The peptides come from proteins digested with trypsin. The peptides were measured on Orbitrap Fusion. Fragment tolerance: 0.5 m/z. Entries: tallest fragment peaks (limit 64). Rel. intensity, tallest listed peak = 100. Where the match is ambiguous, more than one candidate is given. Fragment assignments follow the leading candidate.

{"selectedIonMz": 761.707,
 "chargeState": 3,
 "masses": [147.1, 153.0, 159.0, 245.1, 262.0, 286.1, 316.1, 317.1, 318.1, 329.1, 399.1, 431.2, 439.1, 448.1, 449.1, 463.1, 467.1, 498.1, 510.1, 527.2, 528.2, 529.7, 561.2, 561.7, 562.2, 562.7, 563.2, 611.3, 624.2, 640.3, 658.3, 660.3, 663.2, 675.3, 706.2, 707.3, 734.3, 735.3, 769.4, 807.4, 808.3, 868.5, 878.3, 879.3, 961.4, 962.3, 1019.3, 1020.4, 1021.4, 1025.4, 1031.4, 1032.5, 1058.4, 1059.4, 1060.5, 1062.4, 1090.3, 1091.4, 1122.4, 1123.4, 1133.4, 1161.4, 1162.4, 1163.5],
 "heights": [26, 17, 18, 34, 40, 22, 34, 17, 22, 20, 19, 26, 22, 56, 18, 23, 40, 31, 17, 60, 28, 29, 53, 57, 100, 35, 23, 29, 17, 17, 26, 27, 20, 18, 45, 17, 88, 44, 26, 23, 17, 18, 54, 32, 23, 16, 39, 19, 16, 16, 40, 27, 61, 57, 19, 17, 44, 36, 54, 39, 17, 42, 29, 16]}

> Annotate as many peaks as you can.
147.1 [y1 +K], 262.0 [y2 +D], 448.1 [y3 +W], 561.2 [y4 +L], 660.3 [y5 +V], 807.4 [y6 +F], 878.3 [y7 +A], 1025.4 [y8 +M(+15.99)], 1122.4 [y9 +P], 561.7 [y9²⁺], 467.1 [b5], 734.3 [b8 +PGL], 1019.3 [b11 +PMG], 510.1 [b11²⁺], 1090.3 [b12 +A], 1161.4 [b13 +A], 245.1 [a3], 439.1 [a5], 159.0 [imm(W)], 735.3 [b8 13C], 879.3 [y7 13C], 1020.4 [b11 13C], 1091.4 [b12 13C], 1123.4 [y9 13C], 1162.4 [b13 13C]

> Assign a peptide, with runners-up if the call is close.
1) ANSGHPGLPMGAAPM(+15.99)AFVLWDK	near certain

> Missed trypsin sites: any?
Missed cleavages: none.

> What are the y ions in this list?
y1, y2, y3, y4, y5, y6, y7, y8 and y9.

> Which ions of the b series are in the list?
b5, b8, b11, b12 and b13.

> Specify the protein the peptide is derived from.
Transketolase (Tery_0450, Q119B5), residues 27 to 48.